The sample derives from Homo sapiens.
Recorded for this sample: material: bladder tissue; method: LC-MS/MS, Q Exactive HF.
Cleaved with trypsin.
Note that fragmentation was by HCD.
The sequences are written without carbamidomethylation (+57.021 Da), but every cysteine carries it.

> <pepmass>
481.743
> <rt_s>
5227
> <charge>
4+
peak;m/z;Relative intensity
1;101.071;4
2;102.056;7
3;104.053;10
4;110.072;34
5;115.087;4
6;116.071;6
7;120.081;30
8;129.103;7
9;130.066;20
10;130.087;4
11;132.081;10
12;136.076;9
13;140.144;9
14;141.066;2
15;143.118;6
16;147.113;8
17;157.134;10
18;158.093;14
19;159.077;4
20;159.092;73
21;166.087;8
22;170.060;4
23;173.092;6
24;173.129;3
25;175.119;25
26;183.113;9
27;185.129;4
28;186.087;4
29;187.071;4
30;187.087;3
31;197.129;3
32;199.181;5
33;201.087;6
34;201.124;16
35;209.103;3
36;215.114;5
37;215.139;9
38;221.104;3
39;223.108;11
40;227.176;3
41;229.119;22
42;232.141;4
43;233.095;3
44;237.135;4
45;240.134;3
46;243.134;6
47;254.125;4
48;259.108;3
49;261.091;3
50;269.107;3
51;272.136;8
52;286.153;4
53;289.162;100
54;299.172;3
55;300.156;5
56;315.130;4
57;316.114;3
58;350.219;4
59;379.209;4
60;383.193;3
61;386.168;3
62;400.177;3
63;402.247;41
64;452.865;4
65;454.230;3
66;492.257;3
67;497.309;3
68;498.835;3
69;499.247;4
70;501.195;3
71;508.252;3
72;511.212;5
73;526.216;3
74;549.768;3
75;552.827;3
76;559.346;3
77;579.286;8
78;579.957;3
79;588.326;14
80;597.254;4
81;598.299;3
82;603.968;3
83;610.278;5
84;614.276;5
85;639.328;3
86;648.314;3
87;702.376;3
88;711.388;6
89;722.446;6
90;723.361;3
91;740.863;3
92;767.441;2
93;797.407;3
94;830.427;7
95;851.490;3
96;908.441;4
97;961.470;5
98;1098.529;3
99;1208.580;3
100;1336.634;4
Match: LDAENAIVHMGGQWLGGR
Match probability: 0.99
Molecular formula: C83H130N26O25S
Theoretical neutral mass: 1922.9421 Da
Bond coverage: 12 of 17
Precursor neutral mass: 1922.943 Da
Order not fixed by the main ion series: L1-D2, E4-A6, I7-V8
What each peak is: imm. Q at 101.071; imm. E at 102.056; imm. M at 104.053; imm. H at 110.072; internal-AI-CO at 157.134; y1-NH3 at 158.093; internal-DA-CO at 159.077; imm. W at 159.092; internal-AE-CO at 173.092; y1 at 175.119; internal-AI at 185.129; internal-NA at 186.087; internal-DA at 187.071; internal-AE at 201.087; a2 at 201.124; y2-NH3 at 215.114; b2 at 229.119; y2 at 232.141; internal-VH at 237.135; internal-HM at 269.107; y3-NH3 at 272.136; y5-NH3++ at 286.153; y3 at 289.162; internal-NAI at 299.172; b3 at 300.156; internal-AEN at 315.130; internal-DAE at 316.114; internal-IVH at 350.219; internal-AENA at 386.168; y4 at 402.247; b5-NH3 at 526.216; y10++ at 549.768; y5 at 588.326; b6-NH3 at 597.254; b6 at 614.276; y8 at 830.427; y9 at 961.470; y10 at 1098.529; b12 at 1208.580; b13 at 1336.634